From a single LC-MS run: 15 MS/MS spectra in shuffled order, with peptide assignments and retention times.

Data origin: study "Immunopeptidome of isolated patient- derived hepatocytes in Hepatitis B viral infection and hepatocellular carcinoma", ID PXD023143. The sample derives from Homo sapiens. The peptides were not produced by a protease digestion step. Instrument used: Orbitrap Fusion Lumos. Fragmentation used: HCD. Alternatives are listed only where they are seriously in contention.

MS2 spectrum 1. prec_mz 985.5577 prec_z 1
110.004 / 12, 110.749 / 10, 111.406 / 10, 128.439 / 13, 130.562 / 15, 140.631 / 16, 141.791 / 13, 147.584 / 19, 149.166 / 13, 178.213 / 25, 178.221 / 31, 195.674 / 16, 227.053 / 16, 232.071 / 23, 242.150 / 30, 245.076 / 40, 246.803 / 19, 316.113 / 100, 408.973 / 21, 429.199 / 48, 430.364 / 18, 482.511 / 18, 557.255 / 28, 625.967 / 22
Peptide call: DEALQILAL
Confidence in the match: high
Fragment annotation: 245.08 -> b2, 316.11 -> b3, 429.20 -> b4, 557.26 -> b5
Elution time: 94.5 minutes

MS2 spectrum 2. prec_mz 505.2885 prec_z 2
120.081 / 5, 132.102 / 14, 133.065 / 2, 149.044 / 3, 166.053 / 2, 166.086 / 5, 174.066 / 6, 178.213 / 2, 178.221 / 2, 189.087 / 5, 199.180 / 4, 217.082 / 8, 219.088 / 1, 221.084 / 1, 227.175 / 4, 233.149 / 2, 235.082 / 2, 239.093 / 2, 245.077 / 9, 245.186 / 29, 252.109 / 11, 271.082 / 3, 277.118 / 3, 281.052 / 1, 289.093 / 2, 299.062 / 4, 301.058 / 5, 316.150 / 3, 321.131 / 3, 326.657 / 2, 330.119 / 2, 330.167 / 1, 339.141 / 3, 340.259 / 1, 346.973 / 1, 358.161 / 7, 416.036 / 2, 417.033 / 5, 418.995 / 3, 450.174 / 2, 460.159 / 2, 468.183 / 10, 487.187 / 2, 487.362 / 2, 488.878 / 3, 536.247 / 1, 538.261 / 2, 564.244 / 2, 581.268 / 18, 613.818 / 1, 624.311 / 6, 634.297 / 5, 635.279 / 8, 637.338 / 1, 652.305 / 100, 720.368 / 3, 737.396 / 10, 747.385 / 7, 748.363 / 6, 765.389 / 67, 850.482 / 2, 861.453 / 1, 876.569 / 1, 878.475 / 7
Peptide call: NHSELAILL
Confidence in the match: very high
Fragment annotation: 132.10 -> y1, 189.09 -> int SE-CO, 217.08 -> int SE, 227.18 -> y2-H2O, 235.08 -> b2-NH3, 245.19 -> y2, 252.11 -> b2, 321.13 -> b3-H2O, 326.66 -> b6++, 330.17 -> int SEL, 339.14 -> b3, 340.26 -> y3-H2O, 450.17 -> b4-H2O, 468.18 -> b4, 564.24 -> b5-NH3, 581.27 -> b5, 624.31 -> a6, 634.30 -> b6-H2O, 635.28 -> b6-NH3, 652.31 -> b6, 737.40 -> a7, 747.39 -> b7-H2O, 748.36 -> b7-NH3, 765.39 -> b7, 850.48 -> a8, 861.45 -> b8-NH3, 878.48 -> b8
Elution time: 76.4 minutes

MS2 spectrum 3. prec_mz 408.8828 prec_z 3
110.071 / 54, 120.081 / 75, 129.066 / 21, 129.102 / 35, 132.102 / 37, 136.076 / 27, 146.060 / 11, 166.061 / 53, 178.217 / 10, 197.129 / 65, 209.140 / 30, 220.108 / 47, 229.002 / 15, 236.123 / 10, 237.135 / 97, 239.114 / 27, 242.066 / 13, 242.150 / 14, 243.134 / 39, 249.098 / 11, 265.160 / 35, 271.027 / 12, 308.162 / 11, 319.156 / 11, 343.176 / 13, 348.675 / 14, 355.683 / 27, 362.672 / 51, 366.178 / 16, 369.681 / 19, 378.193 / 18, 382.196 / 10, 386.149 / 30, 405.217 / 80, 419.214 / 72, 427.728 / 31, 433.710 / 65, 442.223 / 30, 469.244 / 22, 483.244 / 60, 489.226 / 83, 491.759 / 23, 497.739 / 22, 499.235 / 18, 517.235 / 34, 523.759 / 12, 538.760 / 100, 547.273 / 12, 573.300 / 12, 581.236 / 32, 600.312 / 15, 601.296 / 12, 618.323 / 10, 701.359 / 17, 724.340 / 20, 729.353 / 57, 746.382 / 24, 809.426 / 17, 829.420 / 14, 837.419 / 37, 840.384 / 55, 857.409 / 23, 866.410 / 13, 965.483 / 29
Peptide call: VHEDRSIQQI
Confidence in the match: very high
Fragment annotation: 110.07 -> H immonium, 132.10 -> y1, 209.14 -> a2, 237.14 -> b2, 242.15 -> y2-H2O, 243.13 -> y2-NH3, 319.16 -> b5++, 362.67 -> b6++, 366.18 -> b3, 419.21 -> b7++, 483.24 -> b8++, 538.76 -> b9-NH3++, 547.27 -> b9++, 724.34 -> b6, 809.43 -> a7, 837.42 -> b7, 965.48 -> b8
Elution time: 35.3 minutes

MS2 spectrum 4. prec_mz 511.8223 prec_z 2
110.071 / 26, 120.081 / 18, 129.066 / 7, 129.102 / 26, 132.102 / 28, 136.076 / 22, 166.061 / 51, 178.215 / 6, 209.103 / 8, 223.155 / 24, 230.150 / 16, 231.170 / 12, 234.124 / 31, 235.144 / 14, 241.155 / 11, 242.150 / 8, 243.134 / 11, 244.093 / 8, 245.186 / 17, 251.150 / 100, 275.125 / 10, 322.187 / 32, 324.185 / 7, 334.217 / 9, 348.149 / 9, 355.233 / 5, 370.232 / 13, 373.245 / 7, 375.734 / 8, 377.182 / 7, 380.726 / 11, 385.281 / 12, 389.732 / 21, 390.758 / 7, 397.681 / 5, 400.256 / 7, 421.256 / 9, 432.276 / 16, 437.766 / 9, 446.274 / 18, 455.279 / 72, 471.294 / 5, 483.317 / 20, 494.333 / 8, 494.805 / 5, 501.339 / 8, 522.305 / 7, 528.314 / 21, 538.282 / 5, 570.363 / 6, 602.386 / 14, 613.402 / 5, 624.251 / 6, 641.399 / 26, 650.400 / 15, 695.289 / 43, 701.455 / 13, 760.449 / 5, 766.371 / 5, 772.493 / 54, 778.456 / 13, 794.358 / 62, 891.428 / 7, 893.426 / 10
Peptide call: IHAVTKQLL
Confidence in the match: very high
Fragment annotation: 110.07 -> H immonium, 132.10 -> y1, 209.10 -> int HA, 223.16 -> a2, 230.15 -> int TK, 242.15 -> int QL, 245.19 -> y2, 251.15 -> b2, 322.19 -> b3, 355.23 -> y3-H2O, 373.25 -> y3, 380.73 -> b7-H2O++, 389.73 -> b7++, 400.26 -> int AVTK, 421.26 -> b4, 437.77 -> b8-NH3++, 446.27 -> b8++, 455.28 -> y8++, 471.29 -> int TKQL, 501.34 -> y4, 522.31 -> b5, 602.39 -> y5, 650.40 -> b6, 701.46 -> y6, 760.45 -> b7-H2O, 772.49 -> y7, 778.46 -> b7
Probable second peptide in the scan: HHYEGAVVI, 2+, precursor 512.77. Ions: 231.17 -> y2, 275.13 -> b2, 624.25 -> b5, 695.29 -> b6, 794.36 -> b7, 893.43 -> b8
Elution time: 44.1 minutes

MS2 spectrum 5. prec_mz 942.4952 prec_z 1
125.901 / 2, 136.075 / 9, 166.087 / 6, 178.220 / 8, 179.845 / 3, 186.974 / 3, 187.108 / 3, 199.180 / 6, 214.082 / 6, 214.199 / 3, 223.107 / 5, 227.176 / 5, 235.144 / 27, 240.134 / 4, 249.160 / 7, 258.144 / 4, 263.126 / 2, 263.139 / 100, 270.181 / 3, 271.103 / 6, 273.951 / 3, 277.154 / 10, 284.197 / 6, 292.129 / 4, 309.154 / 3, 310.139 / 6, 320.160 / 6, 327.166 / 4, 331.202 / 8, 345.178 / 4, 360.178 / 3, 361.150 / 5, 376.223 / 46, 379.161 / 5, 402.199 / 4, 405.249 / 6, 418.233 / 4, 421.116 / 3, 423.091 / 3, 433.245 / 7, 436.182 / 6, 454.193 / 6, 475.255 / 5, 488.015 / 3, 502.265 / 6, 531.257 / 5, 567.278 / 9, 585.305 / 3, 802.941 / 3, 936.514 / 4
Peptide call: VYIIGSSGF
Confidence in the match: very high
Fragment annotation: 136.08 -> Y immonium, 166.09 -> y1, 199.18 -> int II-CO, 223.11 -> y2, 227.18 -> int II, 235.14 -> a2, 240.13 -> int IGS-H2O, 249.16 -> int YI-CO, 258.14 -> int IGS, 263.14 -> b2, 277.15 -> int YI, 284.20 -> int IIG, 292.13 -> y3-H2O, 310.14 -> y3, 345.18 -> int IGSS, 376.22 -> b3, 379.16 -> y4-H2O, 436.18 -> y5-H2O, 454.19 -> y5, 567.28 -> y6
Elution time: 77.6 minutes

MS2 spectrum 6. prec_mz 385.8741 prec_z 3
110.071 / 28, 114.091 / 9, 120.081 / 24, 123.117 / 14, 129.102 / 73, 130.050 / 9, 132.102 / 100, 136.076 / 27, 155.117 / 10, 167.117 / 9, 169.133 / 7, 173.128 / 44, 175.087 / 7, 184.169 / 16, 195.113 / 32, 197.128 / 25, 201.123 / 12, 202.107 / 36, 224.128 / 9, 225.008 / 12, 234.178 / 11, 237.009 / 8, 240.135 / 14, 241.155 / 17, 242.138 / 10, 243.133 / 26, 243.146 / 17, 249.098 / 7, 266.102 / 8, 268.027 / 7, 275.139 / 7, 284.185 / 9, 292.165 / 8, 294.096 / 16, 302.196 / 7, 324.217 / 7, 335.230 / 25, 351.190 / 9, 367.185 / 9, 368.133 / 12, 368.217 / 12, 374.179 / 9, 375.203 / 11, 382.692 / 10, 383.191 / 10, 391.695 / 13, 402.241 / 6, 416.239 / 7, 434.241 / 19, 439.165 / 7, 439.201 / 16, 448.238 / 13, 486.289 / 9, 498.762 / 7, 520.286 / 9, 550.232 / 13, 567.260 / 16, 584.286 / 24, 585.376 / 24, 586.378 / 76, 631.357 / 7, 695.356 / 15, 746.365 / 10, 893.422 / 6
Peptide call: KYM(ox)QKSLEL
Confidence in the match: very high
Fragment annotation: 114.09 -> y1-H2O, 132.10 -> y1, 136.08 -> Y immonium, 243.13 -> y2-H2O, 275.14 -> b2-NH3, 292.17 -> b2, 375.20 -> b3-CH4SO, 382.69 -> b6-H2O++, 391.70 -> b6++, 439.17 -> int YM(ox)Q, 439.20 -> b3, 448.24 -> b7++, 550.23 -> b4-NH3, 567.26 -> b4, 631.36 -> b5-CH4SO, 695.36 -> b5
Elution time: 40.7 minutes

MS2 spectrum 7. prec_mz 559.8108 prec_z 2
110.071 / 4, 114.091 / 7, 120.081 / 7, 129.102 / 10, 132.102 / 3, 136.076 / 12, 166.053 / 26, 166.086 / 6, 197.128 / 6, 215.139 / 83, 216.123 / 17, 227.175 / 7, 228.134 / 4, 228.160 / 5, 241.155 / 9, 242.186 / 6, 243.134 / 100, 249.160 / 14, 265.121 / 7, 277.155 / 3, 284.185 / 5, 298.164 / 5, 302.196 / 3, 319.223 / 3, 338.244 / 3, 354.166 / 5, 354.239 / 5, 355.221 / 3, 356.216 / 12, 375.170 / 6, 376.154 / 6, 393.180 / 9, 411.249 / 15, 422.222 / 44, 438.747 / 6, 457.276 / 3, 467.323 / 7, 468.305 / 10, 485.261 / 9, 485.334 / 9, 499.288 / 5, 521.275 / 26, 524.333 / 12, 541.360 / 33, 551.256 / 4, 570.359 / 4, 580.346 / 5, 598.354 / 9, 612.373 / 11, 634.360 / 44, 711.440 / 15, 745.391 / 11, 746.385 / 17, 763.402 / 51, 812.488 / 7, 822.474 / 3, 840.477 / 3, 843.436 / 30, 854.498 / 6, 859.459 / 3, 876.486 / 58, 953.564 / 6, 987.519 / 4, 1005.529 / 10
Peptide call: LEIELKQVM(ox)
Confidence in the match: very high
Fragment annotation: 166.05 -> y1, 215.14 -> a2, 228.13 -> int QV, 242.19 -> int LK, 243.13 -> b2, 265.12 -> y2, 356.22 -> b3, 375.17 -> y3-H2O, 376.15 -> y3-NH3, 393.18 -> y3, 438.75 -> y7++, 457.28 -> y4-CH4SO, 485.26 -> b4, 499.29 -> int ELKQ, 521.28 -> y4, 570.36 -> y5-CH4SO, 634.36 -> y5, 745.39 -> y6-H2O, 763.40 -> y6, 812.49 -> y7-CH4SO, 854.50 -> b7, 859.46 -> y7-NH3, 876.49 -> y7, 953.56 -> b8, 987.52 -> y8-H2O, 1005.53 -> y8
Elution time: 58.4 minutes

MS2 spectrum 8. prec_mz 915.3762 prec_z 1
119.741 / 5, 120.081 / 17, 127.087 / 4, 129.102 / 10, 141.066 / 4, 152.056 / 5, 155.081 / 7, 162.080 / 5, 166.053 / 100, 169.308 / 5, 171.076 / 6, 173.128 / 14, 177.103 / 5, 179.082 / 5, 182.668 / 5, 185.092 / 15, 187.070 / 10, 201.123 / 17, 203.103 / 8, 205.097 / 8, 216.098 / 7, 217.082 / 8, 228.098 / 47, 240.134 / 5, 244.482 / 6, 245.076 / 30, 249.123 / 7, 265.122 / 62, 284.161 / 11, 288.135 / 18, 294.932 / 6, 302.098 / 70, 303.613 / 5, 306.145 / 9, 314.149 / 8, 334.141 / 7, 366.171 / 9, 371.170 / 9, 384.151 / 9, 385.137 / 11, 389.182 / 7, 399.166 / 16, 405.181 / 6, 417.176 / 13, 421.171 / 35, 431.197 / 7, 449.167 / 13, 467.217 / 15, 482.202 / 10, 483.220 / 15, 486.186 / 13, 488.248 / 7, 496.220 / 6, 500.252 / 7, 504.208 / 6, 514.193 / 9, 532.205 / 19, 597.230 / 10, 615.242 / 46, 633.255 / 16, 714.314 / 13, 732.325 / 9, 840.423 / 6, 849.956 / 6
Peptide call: DEGFTTVM(ox)
Confidence in the match: very high
Fragment annotation: 120.08 -> F immonium, 166.05 -> y1, 177.10 -> int GF-CO, 185.09 -> int TT-H2O, 187.07 -> int EG, 201.12 -> y2-CH4SO, 203.10 -> int TT, 205.10 -> int GF, 217.08 -> a2, 245.08 -> b2, 249.12 -> int FT, 265.12 -> y2, 288.14 -> int GFT-H2O, 302.10 -> b3, 306.15 -> int GFT, 334.14 -> int EGF, 366.17 -> y3, 421.17 -> a4, 449.17 -> b4, 467.22 -> y4, 532.21 -> b5-H2O, 633.26 -> b6-H2O, 732.33 -> b7-H2O
Elution time: 48.4 minutes

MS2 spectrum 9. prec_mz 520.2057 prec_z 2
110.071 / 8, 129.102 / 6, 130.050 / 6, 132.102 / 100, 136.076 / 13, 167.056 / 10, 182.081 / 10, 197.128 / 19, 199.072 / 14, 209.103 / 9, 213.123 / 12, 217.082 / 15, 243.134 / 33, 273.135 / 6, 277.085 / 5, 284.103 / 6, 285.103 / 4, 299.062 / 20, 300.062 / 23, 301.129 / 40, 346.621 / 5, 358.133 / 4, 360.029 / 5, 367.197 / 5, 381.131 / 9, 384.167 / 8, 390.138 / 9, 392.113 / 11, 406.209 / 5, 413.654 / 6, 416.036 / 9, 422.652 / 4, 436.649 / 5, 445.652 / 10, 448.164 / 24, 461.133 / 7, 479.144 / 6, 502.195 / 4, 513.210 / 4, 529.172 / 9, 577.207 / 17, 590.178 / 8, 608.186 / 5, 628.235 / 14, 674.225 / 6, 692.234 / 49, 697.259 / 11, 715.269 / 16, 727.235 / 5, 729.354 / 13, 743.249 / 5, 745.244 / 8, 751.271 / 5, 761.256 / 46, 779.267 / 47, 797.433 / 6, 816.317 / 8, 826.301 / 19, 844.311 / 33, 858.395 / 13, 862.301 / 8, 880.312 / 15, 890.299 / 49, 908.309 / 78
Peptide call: YHM(ox)EDSEI
Confidence in the match: very high
Fragment annotation: 110.07 -> H immonium, 132.10 -> y1, 136.08 -> Y immonium, 199.07 -> int SE-H2O, 217.08 -> int SE, 243.13 -> y2-H2O, 273.14 -> a2, 277.09 -> int M(ox)E, 285.10 -> int HM(ox), 301.13 -> b2, 346.62 -> b5++, 381.13 -> b6-H2O++, 384.17 -> b3-CH4SO, 390.14 -> b6++, 392.11 -> int M(ox)ED, 445.65 -> b7-H2O++, 448.16 -> b3, 479.14 -> int M(ox)EDS, 513.21 -> b4-CH4SO, 529.17 -> int HM(ox)ED, 577.21 -> b4, 628.24 -> b5-CH4SO, 674.23 -> b5-H2O, 692.23 -> b5, 715.27 -> b6-CH4SO, 751.27 -> a6, 761.26 -> b6-H2O, 779.27 -> b6, 844.31 -> b7-CH4SO, 880.31 -> a7, 890.30 -> b7-H2O, 908.31 -> b7
Elution time: 33.3 minutes

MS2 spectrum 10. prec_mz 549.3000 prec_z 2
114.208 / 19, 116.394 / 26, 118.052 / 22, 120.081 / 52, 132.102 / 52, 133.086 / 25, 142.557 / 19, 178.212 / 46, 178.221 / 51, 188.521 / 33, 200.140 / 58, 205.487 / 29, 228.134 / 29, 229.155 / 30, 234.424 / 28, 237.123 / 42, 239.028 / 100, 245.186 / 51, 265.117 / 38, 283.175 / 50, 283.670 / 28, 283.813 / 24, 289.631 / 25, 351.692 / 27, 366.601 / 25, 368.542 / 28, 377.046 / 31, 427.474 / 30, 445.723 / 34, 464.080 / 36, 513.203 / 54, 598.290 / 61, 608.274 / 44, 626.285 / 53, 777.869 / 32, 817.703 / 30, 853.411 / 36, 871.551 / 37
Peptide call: TYTM(ox)ILNLL
Confidence in the match: very high
Fragment annotation: 132.10 -> y1, 237.12 -> a2, 245.19 -> y2, 265.12 -> b2, 513.20 -> b4, 598.29 -> a5, 608.27 -> b5-H2O, 626.29 -> b5, 853.41 -> b7
Elution time: 96.2 minutes

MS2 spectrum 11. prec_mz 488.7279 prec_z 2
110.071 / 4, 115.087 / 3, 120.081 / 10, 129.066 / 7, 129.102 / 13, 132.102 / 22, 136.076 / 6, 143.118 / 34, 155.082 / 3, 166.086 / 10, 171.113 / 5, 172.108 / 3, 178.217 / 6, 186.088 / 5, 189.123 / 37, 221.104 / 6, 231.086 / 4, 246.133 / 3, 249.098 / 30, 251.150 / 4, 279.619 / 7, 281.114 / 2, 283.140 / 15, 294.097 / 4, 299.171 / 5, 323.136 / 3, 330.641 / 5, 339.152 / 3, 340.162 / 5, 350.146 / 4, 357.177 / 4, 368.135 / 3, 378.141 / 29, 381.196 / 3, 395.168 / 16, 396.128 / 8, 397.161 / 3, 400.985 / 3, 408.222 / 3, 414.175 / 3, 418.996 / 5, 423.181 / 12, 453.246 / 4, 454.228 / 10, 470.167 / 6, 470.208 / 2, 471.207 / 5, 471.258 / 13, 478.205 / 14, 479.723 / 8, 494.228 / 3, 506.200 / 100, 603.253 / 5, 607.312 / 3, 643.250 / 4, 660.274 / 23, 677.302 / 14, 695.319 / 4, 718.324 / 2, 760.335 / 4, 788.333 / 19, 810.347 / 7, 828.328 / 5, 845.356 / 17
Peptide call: (pyro)-QHEQPGQGI
Confidence in the match: very high
Fragment annotation: 110.07 -> H immonium, 132.10 -> y1, 155.08 -> int PG, 171.11 -> y2-H2O, 186.09 -> int GQ, 189.12 -> y2, 221.10 -> a2, 231.09 -> b2-H2O, 249.10 -> b2, 283.14 -> int QPG, 299.17 -> y3-H2O, 330.64 -> b6++, 340.16 -> int PGQG, 350.15 -> a3, 357.18 -> y4-NH3, 378.14 -> b3, 395.17 -> int HEQ, 414.18 -> b8-H2O++, 423.18 -> b8++, 454.23 -> y5-NH3, 471.26 -> y5, 478.21 -> a4, 479.72 -> prec-H2O++, 506.20 -> b4, 603.25 -> b5, 643.25 -> b6-NH3, 660.27 -> b6, 760.34 -> a7, 788.33 -> b7, 828.33 -> b8-NH3, 845.36 -> b8
Elution time: 38.9 minutes

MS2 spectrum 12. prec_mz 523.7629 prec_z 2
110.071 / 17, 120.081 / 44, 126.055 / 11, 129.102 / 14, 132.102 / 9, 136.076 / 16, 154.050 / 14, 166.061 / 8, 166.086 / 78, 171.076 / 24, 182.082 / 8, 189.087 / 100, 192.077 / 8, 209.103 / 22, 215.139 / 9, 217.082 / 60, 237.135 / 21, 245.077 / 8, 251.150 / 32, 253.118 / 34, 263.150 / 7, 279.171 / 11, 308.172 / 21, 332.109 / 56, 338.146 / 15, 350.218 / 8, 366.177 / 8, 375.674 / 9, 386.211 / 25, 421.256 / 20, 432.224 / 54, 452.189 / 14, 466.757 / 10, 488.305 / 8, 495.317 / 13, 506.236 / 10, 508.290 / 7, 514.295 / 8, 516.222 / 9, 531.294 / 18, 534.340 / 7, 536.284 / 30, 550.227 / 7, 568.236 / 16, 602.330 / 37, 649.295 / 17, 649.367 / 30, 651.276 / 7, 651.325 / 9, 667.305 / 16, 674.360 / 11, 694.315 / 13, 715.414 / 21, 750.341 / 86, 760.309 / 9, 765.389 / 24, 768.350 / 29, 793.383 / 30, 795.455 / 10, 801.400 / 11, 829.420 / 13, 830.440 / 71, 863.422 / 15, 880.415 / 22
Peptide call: SEDLAVHLY
Confidence in the match: very high
Fragment annotation: 110.07 -> H immonium, 136.08 -> Y immonium, 182.08 -> y1, 189.09 -> a2, 217.08 -> b2, 308.17 -> int AVH, 332.11 -> b3, 350.22 -> int VHL, 421.26 -> int LAVH, 432.22 -> y3, 531.29 -> y4, 602.33 -> y5, 715.41 -> y6, 830.44 -> y7
Probable second peptide in the scan: VHEDSVTIF, 2+, precursor 523.76. Ions: 166.09 -> y1, 237.14 -> b2, 279.17 -> y2, 366.18 -> b3, 568.24 -> b5, 667.31 -> b6, 768.35 -> b7
Elution time: 62.4 minutes

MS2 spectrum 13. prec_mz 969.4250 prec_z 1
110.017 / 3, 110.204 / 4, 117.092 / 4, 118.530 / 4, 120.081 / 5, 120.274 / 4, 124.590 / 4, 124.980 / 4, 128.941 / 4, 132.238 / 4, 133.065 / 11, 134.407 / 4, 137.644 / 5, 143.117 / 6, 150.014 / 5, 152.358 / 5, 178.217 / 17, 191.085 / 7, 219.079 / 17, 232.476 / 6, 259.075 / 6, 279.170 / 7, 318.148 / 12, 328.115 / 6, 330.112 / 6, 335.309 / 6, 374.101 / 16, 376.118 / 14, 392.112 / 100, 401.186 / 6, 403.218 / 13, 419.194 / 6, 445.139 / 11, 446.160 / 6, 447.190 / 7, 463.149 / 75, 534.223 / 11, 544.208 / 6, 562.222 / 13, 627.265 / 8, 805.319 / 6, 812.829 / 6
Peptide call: DEM(ox)AVEFL
Confidence in the match: very high
Fragment annotation: 120.08 -> F immonium, 191.09 -> int M(ox)A-CO, 219.08 -> int M(ox)A, 279.17 -> y2, 318.15 -> int M(ox)AV, 328.12 -> b3-CH4SO, 392.11 -> b3, 445.14 -> b4-H2O, 447.19 -> int EM(ox)AV, 463.15 -> b4, 534.22 -> a5, 544.21 -> b5-H2O, 562.22 -> b5, 627.27 -> b6-CH4SO
Elution time: 76.5 minutes

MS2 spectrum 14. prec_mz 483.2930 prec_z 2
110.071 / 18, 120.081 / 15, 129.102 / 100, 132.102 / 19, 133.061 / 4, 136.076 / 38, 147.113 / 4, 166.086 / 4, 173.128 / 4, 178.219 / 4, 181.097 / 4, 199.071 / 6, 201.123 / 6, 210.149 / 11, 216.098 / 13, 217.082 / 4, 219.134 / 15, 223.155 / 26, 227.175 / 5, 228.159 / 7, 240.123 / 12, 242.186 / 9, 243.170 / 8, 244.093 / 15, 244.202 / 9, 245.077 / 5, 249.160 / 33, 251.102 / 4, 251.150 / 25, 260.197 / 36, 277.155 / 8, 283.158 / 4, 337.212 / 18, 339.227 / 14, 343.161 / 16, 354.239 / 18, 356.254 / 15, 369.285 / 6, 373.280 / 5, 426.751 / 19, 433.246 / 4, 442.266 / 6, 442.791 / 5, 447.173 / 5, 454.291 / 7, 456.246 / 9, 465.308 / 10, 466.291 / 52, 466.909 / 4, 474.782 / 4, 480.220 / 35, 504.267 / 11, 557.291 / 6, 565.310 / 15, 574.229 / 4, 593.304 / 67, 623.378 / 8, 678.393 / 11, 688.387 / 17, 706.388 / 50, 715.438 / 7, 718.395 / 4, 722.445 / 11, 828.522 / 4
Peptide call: HINDIIKI
Confidence in the match: very high
Fragment annotation: 110.07 -> H immonium, 132.10 -> y1, 223.16 -> a2, 242.19 -> y2-H2O, 243.17 -> y2-NH3, 251.15 -> b2, 260.20 -> y2, 343.16 -> int IND, 356.25 -> y3-NH3, 373.28 -> y3, 456.25 -> int INDI, 474.78 -> prec-NH3++, 480.22 -> b4, 565.31 -> a5, 593.30 -> b5, 678.39 -> a6, 706.39 -> b6, 715.44 -> y6, 828.52 -> y7
Elution time: 58.4 minutes

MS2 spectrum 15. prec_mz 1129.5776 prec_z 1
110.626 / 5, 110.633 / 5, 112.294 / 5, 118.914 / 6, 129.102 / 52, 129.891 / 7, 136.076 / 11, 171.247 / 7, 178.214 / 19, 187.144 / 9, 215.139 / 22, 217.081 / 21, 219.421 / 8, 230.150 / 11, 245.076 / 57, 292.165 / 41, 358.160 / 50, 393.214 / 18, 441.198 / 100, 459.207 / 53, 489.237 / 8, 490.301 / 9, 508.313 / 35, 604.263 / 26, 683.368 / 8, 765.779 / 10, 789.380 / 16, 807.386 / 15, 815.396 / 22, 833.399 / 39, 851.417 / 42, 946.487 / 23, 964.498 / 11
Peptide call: DELTYKTLF
Confidence in the match: very high
Fragment annotation: 136.08 -> Y immonium, 187.14 -> int LT-CO, 215.14 -> int LT, 217.08 -> a2, 230.15 -> int KT, 245.08 -> b2, 292.17 -> int YK, 358.16 -> b3, 393.21 -> int TYK, 441.20 -> b4-H2O, 459.21 -> b4, 490.30 -> y4-H2O, 508.31 -> y4, 604.26 -> b5-H2O, 833.40 -> b7-H2O, 851.42 -> b7, 946.49 -> b8-H2O, 964.50 -> b8
Elution time: 74.5 minutes